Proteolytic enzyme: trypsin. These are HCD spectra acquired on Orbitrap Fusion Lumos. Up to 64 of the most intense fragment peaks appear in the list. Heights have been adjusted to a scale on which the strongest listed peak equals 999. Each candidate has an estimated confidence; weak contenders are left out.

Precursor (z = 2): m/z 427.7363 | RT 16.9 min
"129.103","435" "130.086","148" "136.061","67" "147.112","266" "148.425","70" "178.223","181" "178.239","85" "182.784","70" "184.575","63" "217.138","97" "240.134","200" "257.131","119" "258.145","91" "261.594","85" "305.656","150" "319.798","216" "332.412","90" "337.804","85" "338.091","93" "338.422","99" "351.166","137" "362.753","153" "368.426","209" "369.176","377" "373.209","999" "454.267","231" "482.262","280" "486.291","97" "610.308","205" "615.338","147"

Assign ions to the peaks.
147.112 -> y1 +K, 373.209 -> y3 +PE, 486.291 -> y4 +I, 615.338 -> y5 +E, 240.134 -> b2 +[Gln->pyro-Glu]-QK, 369.176 -> b3 +E, 482.262 -> b4 +I, 129.103 -> y1-H2O, 130.086 -> y1-NH3, 258.145 -> y2-H2O, 351.166 -> b3-H2O, 454.267 -> a4

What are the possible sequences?
[Gln->pyro-Glu]-QKEIPEK
Reliability: very strong

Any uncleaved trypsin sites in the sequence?
1 (after K2).

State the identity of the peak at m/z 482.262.
At m/z 482.262 the ion is b4, which denotes the first 4 residues (QKEI), charge 1+.